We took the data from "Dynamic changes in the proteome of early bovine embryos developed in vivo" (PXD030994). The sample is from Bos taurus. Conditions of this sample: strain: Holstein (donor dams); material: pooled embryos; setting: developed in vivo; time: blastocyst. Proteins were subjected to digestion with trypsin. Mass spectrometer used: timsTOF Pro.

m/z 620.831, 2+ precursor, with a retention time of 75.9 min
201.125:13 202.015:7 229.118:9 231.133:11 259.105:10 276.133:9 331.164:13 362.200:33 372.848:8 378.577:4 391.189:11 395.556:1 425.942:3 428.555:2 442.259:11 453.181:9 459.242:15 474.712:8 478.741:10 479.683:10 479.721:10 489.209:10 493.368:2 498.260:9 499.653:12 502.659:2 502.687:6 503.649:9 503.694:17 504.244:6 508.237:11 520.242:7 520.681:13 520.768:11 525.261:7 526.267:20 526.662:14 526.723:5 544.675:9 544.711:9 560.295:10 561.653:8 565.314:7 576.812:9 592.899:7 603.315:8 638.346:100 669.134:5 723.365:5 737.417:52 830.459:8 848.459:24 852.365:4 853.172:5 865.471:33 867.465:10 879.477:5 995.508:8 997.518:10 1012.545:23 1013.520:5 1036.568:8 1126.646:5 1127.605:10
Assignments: 638.346 (y5), 737.417 (y6), 362.200 (y3), 865.471 (y7), 848.459 (y7-NH3), 1012.545 (y8), 201.125 (a2), 508.237 (y4-NH3), 231.133 (y2-NH3), 276.133 (int(FQ)), 229.118 (b2), 498.260 (y8-NH3++), 603.315 (b5), 995.508 (y8-NH3), 525.261 (y4), 504.244 (b4), 879.477 (b7)
Best match: DLFQVIYNTK
Estimated probability: 99%
Close rivals: none found
Mods: none | Chemical formula: C58H89N13O17 | Theoretical neutral mass: 1239.6499 Da | Bond coverage: 6 of 9 | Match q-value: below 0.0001 | Source protein: DAB adaptor protein 2 (DAB2, F1N371) | Location: 164-173 | Precursor neutral mass: 1239.647 Da